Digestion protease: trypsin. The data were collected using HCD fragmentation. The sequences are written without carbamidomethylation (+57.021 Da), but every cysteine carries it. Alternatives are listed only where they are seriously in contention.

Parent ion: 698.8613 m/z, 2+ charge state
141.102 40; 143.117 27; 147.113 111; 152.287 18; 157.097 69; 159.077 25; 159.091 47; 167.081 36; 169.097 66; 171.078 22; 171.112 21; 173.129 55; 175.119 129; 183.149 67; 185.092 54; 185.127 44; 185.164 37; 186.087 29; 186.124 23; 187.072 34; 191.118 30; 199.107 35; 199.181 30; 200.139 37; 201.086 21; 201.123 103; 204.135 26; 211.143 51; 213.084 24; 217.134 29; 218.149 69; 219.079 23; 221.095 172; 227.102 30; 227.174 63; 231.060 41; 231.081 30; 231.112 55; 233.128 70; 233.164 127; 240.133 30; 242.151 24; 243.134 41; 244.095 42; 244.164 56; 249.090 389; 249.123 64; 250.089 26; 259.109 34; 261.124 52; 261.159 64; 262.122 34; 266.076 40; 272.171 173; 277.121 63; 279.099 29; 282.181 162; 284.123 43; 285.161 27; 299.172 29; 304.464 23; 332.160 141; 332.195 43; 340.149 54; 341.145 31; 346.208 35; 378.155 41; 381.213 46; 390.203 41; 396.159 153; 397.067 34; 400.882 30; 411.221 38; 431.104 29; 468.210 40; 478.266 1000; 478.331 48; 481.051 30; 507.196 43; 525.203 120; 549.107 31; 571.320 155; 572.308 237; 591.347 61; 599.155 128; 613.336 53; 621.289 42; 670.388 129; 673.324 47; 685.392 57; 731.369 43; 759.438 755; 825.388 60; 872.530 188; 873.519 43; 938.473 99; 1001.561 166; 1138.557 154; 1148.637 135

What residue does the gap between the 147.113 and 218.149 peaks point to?
For a gap of 71.036, the match is alanine (A), with residue mass 71.037.

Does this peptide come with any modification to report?
Yes. To be listed: oxidation on M1.

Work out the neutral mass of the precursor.
Computed: 1395.708 Da. Method: (m/z − 1.00728) × 2.

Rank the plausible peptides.
M(+15.99)TFELPALPYAK
How sure: 99%

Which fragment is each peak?
internal PA-CO: 141.102
y(1): 147.113
internal PA: 169.097
internal LP-CO: 183.149
b(2)-CH4SO: 185.092
internal AL: 185.127
y(2)-H2O: 200.139
y(2)-NH3: 201.123
internal LP: 211.143
y(2): 218.149
a(2): 221.095
b(2)-H2O: 231.081
internal TF-H2O: 231.112
internal PY-CO: 233.128
internal EL: 243.134
b(2): 249.090
internal TF: 249.123
internal PY: 261.124
internal LPA: 282.181
b(3)-CH4SO: 332.160
y(3): 381.213
internal FEL: 390.203
b(3): 396.159
internal ELPA: 411.221
y(4): 478.266
b(4)-H2O: 507.196
b(4): 525.203
y(5): 591.347
internal PALPYA: 613.336
y(7): 759.438
y(8): 872.530
y(9): 1001.561
y(10): 1148.637